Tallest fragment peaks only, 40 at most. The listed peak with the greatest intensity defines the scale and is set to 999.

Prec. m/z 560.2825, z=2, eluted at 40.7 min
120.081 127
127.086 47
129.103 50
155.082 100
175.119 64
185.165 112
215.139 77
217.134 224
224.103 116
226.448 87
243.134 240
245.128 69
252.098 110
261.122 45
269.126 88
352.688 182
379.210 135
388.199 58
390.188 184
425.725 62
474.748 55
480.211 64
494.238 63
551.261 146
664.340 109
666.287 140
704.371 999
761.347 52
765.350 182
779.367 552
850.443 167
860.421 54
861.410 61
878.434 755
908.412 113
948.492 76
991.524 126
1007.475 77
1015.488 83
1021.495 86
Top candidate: NGPFPLDGFR - confident, 99%
Modified residues: none
Chemical formula: C52H74N14O14
Theoretical neutral mass: 1118.5509 Da
Mass error: -0.4 ppm
Share of listed intensity explained: 31%
Observed mass: 1118.550 Da
Fragment assignments:
y6 704.371
y6(2+) 352.688
y3 379.210
Imm-F 120.081
b3-NH3 252.098
b3 269.126
y8 948.492
y1 175.119
y4 494.238
y8(2+) 474.748

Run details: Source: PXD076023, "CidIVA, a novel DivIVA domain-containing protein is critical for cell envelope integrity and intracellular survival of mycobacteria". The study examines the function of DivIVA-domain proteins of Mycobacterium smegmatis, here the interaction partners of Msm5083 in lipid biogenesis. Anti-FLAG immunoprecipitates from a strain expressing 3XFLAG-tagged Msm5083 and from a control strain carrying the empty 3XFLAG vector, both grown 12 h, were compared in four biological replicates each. FLAG immunoprecipitation from cell lysates; reduction with TCEP, alkylation with iodoacetamide, trypsin digestion 16 h at 37 °C, C18 cleanup; LC-MS/MS on Orbitrap, Proteome Discoverer results. Conditions of this sample: organism: Mycobacterium smegmatis; material: cell lysate immunoprecipitate; treatment: anti-FLAG pull-down; time: 12 h growth. Digestion protease: trypsin. Spectra from orbitrap, fragmentation method HCD.